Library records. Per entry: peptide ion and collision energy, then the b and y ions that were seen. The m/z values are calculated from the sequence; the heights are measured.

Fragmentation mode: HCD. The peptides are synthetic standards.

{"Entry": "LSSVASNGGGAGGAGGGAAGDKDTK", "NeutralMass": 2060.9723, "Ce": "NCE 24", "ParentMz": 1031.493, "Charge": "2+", "peak_mz": [248.160, 1814.826, 931.435, 907.917, 838.385, 802.867, 491.282, 1604.726, 1161.549, 663.331, 976.469, 887.919, 1403.651, 1289.608, 1571.704, 1517.694, 958.441, 958.459, 363.187, 1675.763, 1346.630, 1104.528, 458.261, 1328.619, 974.951, 901.437, 1399.656, 716.357, 1047.506, 734.368, 1232.587], "int": [100, 79, 75, 53, 52, 44, 41, 39, 32, 32, 31, 27, 24, 23, 23, 22, 21, 21, 21, 18, 18, 18, 17, 16, 16, 12, 12, 11, 11, 10, 10], "ion": ["y2+", "b23+", "y23++", "b23++", "y21++", "y20++", "y4+", "y20+", "y14+", "y6+", "y11+", "y22++", "y18+", "y16+", "b21+", "y19+", "b24++", "b12+", "y3+", "y21+", "y17+", "y13+", "b5+", "b18+", "y24++", "b11+", "b19+", "b8+", "y12+", "y7+", "y15+"]}

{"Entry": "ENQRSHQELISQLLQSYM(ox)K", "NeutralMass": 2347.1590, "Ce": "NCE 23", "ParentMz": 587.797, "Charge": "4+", "peak_mz": [782.397, 725.855, 672.302, 785.386, 544.244, 618.310, 561.768, 393.197, 661.826, 838.939, 521.934, 898.470, 336.655, 457.212, 559.629, 631.326, 449.739, 484.239, 505.226, 294.148, 147.113, 337.153, 602.315, 902.969, 441.553, 946.485, 412.542, 272.625, 557.284], "int": [100, 86, 61, 29, 25, 20, 14, 12, 12, 9, 7, 7, 6, 5, 4, 3, 3, 2, 2, 2, 2, 2, 2, 2, 1, 1, 1, 1, 1], "ion": ["b13++", "b12++", "y5+", "y6+", "y4+", "b10++", "b9++", "y6++", "b11++", "b14++", "b13+++", "y7+", "y5++", "y3+", "b14+++", "b16+++", "y7++", "b12+++", "b8++", "y2+", "y1+", "b8+++", "b15+++", "b15++", "b11+++", "b16++", "b10+++", "y4++", "y9++"]}

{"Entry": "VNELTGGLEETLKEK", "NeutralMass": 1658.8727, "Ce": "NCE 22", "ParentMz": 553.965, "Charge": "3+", "peak_mz": [723.888, 602.825, 780.909, 659.367, 214.119, 552.301, 343.161, 456.245, 523.790, 876.467, 747.425, 618.382, 557.293, 147.113, 276.155, 438.737, 671.336], "int": [100, 82, 69, 46, 26, 24, 14, 4, 3, 2, 2, 1, 1, 1, 1, 1, 1], "ion": ["y13++", "y11++", "y14++", "y12++", "b2+", "y10++", "b3+", "b4+", "y9++", "y7+", "y6+", "y5+", "b5+", "y1+", "y2+", "y7++", "b7+"]}

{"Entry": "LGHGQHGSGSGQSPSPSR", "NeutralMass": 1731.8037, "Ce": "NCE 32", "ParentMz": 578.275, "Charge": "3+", "peak_mz": [543.289, 630.321, 272.148, 552.253, 552.257, 359.204, 446.236, 595.768, 959.454, 975.439, 713.327, 315.659, 315.664, 488.223, 1103.498, 1103.508, 815.401, 810.367, 902.433, 387.686, 344.170, 758.379, 781.856], "int": [100, 66, 46, 39, 39, 21, 20, 20, 17, 16, 13, 13, 13, 13, 13, 13, 12, 12, 10, 10, 10, 9, 7], "ion": ["y5+", "y6+", "y5++", "b12++", "y12++", "y3+", "y4+", "b13++", "y10+", "b11+", "y15++", "b6++", "y6++", "b11++", "b12+", "y12+", "y8+", "y17++", "y9+", "b8++", "b7++", "y7+", "y16++"]}

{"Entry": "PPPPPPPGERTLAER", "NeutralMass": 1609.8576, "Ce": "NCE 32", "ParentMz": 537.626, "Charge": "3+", "peak_mz": [708.883, 660.357, 611.831, 195.113, 563.304, 757.410, 175.119, 514.778, 1222.654, 589.330, 373.219, 389.218, 1125.601, 292.166, 488.283, 745.432, 1028.548, 375.199], "int": [100, 87, 63, 18, 17, 15, 7, 4, 2, 2, 1, 1, 1, 1, 1, 1, 1, 1], "ion": ["y13++", "y12++", "y11++", "b2+", "y10++", "y14++", "y1+", "y9++", "y11+", "y5+", "y6++", "b4+", "y10+", "b3+", "y4+", "y6+", "y9+", "y3+"]}

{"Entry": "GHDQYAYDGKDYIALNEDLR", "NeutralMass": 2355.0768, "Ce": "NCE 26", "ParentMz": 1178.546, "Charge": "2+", "peak_mz": [288.203, 950.364, 1406.727, 830.437, 1023.992, 1106.584, 1081.505, 672.274, 835.337, 1250.507, 601.237, 646.315, 1221.611, 1135.480, 1521.754, 1526.655, 310.115], "int": [100, 76, 68, 61, 54, 50, 37, 37, 35, 21, 20, 18, 15, 15, 12, 12, 11], "ion": ["y2+", "b8+", "y12+", "y7+", "y17++", "y9+", "y18++", "b6+", "b7+", "b11+", "b5+", "y5+", "y10+", "b10+", "y13+", "b13+", "b3+"]}

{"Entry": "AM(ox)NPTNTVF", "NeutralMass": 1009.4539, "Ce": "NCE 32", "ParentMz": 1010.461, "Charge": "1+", "peak_mz": [333.123, 219.080, 678.346, 746.314, 531.223, 645.266, 430.175, 845.382, 265.155], "int": [100, 81, 42, 29, 24, 16, 10, 7, 5], "ion": ["b3+", "b2+", "y6+", "b7+", "b5+", "b6+", "b4+", "b8+", "y2+"]}

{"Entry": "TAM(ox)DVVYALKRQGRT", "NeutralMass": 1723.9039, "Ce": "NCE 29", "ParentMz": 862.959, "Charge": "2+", "peak_mz": [645.886, 812.435, 803.430, 703.399, 461.247, 435.154, 596.352, 534.223, 633.291, 745.443, 1191.696, 173.092, 465.286], "int": [100, 59, 29, 7, 7, 6, 5, 5, 4, 4, 3, 3, 2], "ion": ["y11++", "y14++", "b14++", "y12++", "y4+", "b4+", "y10++", "b5+", "b6+", "y6+", "y10+", "b2+", "y8++"]}

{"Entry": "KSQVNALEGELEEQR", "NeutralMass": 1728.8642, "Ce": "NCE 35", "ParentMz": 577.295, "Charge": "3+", "peak_mz": [561.263, 628.341, 674.347, 860.411, 432.220, 303.178, 989.453, 741.425, 175.119, 557.304, 314.674, 803.389, 1056.532, 279.156, 443.261, 927.489, 870.468, 337.677, 344.193, 464.248, 435.738, 371.216, 216.134, 1102.537, 430.709, 528.770], "int": [100, 88, 78, 73, 52, 48, 42, 33, 26, 20, 18, 16, 15, 15, 13, 11, 10, 8, 7, 2, 2, 2, 2, 2, 1, 1], "ion": ["y4+", "b6+", "y5+", "y7+", "y3+", "y2+", "y8+", "b7+", "y1+", "b5+", "b6++", "y6+", "b10+", "b5++", "b4+", "b9+", "b8+", "y5++", "b3+", "b9++", "b8++", "b7++", "b2+", "y9+", "y7++", "b10++"]}

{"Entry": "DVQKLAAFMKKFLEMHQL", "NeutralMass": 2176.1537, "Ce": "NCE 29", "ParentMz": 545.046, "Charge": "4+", "peak_mz": [132.102, 640.007, 655.377, 726.381, 655.027, 652.846, 612.341, 215.103, 761.899, 797.418, 682.694, 528.260, 484.589, 853.960, 587.326, 508.268, 343.161, 584.340, 260.160, 523.279, 569.642, 531.948], "int": [100, 90, 80, 77, 72, 69, 56, 53, 42, 41, 39, 34, 32, 23, 23, 22, 22, 21, 21, 20, 19, 14], "ion": ["y1+", "b16+++", "b6+", "y11++", "y16+++", "y10++", "y15+++", "b2+", "y12++", "y13++", "b17+++", "y4+", "y11+++", "y14++", "y9++", "y12+++", "b3+", "b5+", "y2+", "y8++", "y14+++", "y13+++"]}